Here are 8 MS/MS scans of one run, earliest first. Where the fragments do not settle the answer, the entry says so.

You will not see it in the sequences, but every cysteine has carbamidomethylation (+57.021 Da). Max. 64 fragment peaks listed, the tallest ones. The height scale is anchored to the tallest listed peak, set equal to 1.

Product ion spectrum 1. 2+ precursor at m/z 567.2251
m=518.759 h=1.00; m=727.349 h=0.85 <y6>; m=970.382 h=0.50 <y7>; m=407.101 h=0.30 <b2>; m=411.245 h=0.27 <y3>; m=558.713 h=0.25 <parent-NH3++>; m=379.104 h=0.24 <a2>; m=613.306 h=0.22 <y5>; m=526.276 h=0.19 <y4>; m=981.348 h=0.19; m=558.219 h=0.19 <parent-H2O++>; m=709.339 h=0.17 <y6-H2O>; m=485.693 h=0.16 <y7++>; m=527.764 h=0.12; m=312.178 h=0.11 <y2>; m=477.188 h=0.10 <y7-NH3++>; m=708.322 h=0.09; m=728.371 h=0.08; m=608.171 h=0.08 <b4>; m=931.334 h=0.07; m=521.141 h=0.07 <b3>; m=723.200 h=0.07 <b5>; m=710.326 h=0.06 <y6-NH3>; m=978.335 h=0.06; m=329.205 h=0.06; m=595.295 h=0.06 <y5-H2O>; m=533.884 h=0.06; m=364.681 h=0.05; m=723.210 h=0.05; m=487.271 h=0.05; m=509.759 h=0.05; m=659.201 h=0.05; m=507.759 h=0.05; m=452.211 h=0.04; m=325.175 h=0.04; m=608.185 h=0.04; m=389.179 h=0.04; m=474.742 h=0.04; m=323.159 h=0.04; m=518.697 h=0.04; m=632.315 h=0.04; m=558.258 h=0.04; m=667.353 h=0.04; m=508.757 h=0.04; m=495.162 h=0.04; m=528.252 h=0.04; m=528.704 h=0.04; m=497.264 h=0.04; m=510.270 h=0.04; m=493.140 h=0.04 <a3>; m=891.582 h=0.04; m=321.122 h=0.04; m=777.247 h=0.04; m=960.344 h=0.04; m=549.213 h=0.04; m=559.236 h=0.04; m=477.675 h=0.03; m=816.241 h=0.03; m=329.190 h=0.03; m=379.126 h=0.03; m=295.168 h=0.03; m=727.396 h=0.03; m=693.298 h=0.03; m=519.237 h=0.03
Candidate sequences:
  YY[Phospho]NSDVHR (0.98)
Mass error: +1.6 ppm
Measured neutral mass: 1132.436 Da
Stretches of unproven order: H7-R8

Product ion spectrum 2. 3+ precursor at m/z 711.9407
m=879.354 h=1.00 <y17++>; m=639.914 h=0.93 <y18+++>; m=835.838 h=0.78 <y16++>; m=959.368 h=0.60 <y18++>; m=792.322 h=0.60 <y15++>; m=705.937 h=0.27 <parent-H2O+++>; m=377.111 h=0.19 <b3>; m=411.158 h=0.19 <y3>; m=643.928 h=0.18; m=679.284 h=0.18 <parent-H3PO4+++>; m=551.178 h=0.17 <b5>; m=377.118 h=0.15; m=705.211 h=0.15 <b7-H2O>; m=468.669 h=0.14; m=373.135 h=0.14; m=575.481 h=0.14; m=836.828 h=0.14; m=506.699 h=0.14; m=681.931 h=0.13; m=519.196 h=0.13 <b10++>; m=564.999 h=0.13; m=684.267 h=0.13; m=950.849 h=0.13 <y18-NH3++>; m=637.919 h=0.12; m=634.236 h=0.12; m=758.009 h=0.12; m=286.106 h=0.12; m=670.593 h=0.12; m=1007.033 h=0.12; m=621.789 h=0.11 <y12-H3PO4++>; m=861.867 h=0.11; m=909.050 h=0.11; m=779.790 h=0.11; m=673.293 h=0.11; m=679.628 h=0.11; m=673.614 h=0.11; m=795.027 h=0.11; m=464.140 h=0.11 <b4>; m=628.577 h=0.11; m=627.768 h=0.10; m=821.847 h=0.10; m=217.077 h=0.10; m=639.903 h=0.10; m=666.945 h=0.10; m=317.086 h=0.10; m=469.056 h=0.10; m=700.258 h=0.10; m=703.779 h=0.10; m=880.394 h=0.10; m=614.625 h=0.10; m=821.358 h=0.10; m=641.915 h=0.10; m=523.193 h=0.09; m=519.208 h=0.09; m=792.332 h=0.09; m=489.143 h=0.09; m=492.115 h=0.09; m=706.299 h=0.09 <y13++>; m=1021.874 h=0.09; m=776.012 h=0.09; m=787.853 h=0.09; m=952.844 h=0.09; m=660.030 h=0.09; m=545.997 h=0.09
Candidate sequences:
  TDCSSGDASRPSSDNADS[Phospho]PK (0.60)
  TDCSSGDASRPSS[Phospho]DNADSPK (0.15)
  TDCSSGDASRPS[Phospho]SDNADSPK (0.10)
  anything else (0.15)
Measured neutral mass: 2132.800 Da

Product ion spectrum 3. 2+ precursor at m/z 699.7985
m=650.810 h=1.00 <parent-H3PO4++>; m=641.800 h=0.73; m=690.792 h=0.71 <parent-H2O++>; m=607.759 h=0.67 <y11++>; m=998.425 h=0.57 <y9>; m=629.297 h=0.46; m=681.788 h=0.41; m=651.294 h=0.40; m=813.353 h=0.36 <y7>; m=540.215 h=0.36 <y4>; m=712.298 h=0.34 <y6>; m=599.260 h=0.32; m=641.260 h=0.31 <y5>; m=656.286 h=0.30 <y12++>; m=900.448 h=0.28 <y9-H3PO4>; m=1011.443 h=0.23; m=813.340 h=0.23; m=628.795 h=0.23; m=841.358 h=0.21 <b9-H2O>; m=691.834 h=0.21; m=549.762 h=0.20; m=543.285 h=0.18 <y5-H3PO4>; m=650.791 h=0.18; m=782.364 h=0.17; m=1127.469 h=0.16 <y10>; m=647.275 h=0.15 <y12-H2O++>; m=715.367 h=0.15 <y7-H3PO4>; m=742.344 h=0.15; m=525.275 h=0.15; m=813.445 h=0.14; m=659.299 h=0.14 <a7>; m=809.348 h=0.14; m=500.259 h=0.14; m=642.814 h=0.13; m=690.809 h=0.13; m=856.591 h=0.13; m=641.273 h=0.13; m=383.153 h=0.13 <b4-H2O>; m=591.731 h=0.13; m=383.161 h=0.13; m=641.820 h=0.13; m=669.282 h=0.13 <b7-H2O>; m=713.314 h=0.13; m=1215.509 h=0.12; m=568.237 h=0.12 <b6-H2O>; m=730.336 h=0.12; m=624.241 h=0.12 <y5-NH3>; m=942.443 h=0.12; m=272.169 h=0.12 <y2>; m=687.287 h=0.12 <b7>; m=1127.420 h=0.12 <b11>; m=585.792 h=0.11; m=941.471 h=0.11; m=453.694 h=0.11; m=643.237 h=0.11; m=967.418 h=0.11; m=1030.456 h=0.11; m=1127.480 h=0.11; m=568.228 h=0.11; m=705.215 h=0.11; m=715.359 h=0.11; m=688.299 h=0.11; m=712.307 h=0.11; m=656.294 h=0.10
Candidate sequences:
  SPSEGQTATTS[Phospho]PR (0.85)
  SPSEGQTATT[Phospho]SPR (0.10)
Mass error: +0.0 ppm
Measured neutral mass: 1397.582 Da
Stretches of unproven order: G5-Q6, T10-S11, P12-R13

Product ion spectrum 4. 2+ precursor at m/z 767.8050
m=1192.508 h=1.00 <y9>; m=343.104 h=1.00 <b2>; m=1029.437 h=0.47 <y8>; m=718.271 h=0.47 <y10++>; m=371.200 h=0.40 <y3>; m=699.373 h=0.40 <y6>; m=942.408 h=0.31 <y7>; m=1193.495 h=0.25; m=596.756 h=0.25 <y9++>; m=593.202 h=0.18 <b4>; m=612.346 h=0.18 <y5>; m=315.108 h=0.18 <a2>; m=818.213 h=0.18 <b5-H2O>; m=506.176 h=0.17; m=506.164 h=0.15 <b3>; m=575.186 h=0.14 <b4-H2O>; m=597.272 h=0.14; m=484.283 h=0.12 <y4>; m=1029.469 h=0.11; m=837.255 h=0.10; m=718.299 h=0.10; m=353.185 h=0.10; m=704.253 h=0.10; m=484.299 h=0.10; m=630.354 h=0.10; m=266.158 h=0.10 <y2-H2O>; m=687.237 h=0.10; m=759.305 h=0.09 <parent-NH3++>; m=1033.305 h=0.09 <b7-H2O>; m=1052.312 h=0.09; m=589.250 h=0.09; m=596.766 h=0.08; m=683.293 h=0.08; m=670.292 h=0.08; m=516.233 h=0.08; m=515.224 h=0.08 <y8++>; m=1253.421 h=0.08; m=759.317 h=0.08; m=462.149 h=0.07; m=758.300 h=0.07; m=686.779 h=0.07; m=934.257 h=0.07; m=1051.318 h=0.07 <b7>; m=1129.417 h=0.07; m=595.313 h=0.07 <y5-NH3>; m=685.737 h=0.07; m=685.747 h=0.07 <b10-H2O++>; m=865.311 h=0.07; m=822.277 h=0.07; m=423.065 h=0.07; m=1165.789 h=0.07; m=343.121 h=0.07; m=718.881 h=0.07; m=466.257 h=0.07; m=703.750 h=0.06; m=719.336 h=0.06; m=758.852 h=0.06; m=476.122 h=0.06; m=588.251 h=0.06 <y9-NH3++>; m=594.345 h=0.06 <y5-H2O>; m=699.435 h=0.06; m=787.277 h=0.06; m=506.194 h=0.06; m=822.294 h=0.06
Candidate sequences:
  VY[Phospho]YSY[Phospho]SQISHK (0.99)
Mass error: +0.8 ppm
Measured neutral mass: 1533.595 Da
Stretches of unproven order: S9-K11

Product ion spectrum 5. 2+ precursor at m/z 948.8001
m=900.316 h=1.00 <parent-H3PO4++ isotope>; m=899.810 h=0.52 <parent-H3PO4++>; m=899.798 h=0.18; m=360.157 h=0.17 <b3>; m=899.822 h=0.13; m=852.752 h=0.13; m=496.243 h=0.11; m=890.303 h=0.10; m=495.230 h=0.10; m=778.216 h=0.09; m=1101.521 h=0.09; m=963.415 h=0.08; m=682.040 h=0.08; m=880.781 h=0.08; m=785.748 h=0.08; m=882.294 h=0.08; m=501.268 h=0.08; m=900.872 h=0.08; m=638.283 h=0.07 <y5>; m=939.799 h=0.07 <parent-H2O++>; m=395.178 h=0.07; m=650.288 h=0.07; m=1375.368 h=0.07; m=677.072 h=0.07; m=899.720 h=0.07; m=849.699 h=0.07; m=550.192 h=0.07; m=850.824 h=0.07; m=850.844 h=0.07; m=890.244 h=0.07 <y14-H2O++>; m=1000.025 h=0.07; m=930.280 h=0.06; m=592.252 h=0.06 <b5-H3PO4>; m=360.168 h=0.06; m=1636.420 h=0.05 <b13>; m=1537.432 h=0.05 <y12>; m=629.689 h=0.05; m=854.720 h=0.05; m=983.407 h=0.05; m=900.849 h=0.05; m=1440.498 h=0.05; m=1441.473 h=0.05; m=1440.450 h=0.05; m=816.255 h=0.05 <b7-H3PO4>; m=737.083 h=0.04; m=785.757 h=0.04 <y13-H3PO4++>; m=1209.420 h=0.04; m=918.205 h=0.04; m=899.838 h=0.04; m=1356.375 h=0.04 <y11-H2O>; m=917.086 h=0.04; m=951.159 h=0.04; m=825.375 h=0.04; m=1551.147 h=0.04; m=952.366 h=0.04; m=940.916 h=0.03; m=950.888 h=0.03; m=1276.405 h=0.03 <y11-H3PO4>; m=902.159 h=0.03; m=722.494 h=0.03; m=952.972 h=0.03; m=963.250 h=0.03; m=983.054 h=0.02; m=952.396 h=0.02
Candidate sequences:
  VEMYS[Phospho]GS[Phospho]DDDDDFNK (0.80)
  VEMY[Phospho]SGS[Phospho]DDDDDFNK (0.10)
  VEMY[Phospho]S[Phospho]GSDDDDDFNK (0.05)
Measured neutral mass: 1895.586 Da

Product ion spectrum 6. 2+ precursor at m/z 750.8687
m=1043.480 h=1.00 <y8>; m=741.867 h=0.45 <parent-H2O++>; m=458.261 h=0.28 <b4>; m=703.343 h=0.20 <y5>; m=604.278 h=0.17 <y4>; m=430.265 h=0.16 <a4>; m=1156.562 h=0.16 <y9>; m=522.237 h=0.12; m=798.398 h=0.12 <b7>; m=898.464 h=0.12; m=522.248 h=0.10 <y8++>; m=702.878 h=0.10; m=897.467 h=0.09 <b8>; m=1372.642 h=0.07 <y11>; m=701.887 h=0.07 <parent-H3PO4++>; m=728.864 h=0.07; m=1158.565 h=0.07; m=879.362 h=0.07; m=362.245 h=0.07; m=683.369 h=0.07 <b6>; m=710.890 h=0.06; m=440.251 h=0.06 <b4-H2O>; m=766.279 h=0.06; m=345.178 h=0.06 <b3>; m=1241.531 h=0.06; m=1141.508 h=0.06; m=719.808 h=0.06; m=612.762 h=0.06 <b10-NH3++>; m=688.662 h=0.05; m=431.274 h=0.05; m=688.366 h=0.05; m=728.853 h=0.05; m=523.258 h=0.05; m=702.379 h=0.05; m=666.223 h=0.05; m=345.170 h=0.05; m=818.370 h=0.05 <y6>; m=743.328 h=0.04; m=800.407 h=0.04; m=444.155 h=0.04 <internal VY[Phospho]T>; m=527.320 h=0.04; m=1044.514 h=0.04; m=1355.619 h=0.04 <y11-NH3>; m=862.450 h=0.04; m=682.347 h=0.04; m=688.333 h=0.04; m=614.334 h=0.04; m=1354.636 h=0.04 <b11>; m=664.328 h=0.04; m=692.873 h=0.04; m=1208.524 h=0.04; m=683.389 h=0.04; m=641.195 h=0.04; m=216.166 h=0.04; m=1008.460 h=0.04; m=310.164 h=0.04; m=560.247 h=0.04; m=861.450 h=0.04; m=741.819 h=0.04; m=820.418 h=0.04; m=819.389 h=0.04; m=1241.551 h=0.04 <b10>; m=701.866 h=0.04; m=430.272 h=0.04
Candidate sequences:
  KSELPQDVY[Phospho]TIK (0.99)
Mass error: -2.9 ppm
Measured neutral mass: 1499.723 Da
Stretches of unproven order: S2-E3, P5-Q6, Y9-T10

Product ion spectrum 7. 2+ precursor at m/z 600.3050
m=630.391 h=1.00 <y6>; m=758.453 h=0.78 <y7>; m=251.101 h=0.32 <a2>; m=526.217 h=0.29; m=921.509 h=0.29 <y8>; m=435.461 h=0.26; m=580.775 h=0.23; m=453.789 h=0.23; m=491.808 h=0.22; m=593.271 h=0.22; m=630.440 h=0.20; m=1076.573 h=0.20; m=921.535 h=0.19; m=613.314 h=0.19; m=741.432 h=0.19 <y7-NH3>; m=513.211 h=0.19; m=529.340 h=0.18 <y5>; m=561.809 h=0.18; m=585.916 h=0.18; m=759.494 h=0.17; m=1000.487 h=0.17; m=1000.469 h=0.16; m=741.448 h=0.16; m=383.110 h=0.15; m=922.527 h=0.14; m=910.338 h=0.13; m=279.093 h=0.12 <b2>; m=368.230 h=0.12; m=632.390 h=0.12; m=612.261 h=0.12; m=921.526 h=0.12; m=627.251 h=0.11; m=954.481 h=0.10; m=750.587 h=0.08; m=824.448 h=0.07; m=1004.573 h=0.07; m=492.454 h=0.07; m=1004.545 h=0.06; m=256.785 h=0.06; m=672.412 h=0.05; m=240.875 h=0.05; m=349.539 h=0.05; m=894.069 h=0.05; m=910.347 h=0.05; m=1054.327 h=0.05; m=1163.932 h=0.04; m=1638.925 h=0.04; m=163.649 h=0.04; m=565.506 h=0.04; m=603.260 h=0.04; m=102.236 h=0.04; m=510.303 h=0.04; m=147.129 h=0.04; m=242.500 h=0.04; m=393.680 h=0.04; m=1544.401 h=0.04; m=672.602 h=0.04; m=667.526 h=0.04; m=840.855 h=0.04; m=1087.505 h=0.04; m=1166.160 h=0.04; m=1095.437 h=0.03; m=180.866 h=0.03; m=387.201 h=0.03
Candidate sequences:
  DYYQTLGLAR (0.90)
Mass error: -2.3 ppm
Measured neutral mass: 1198.595 Da
Stretches of unproven order: D1-Y2, L6-R10

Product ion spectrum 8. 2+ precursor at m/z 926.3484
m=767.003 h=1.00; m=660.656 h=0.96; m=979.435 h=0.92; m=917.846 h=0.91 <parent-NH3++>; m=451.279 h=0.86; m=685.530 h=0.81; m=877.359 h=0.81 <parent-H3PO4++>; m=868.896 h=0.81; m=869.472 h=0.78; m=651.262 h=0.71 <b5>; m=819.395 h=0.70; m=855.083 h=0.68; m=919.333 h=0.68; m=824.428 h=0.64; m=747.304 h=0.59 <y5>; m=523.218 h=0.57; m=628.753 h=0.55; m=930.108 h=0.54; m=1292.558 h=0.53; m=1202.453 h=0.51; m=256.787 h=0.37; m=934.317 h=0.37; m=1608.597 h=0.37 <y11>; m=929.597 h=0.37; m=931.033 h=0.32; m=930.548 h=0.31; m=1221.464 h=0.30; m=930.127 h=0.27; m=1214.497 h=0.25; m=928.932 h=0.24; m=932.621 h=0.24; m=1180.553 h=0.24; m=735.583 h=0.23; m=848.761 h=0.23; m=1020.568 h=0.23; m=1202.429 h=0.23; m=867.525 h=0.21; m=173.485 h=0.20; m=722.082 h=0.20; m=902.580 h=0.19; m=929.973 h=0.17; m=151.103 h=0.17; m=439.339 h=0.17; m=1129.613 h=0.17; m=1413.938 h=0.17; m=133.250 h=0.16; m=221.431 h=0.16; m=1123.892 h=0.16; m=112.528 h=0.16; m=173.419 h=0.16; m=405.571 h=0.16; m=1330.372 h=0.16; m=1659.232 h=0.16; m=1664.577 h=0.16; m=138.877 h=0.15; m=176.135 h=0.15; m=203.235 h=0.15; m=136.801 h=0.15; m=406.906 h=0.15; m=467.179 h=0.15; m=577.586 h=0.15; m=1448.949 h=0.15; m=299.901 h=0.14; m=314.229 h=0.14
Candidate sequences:
  KDDYEYCMSEY[Phospho]LR (0.85)
  anything else (0.15)
Mass error: -3.8 ppm
Measured neutral mass: 1850.682 Da
Stretches of unproven order: K1-D2, D3-E5, Y6-M8, S9-R13

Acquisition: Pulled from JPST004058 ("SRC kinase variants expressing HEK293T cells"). Sample source (organism): Homo sapiens. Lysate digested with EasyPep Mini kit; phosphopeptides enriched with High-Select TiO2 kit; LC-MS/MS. Sample conditions: strain: HEK293T; material: cell lysate; extract: TiO2 phosphopeptide enrichment. Protease for the digest: trypsin.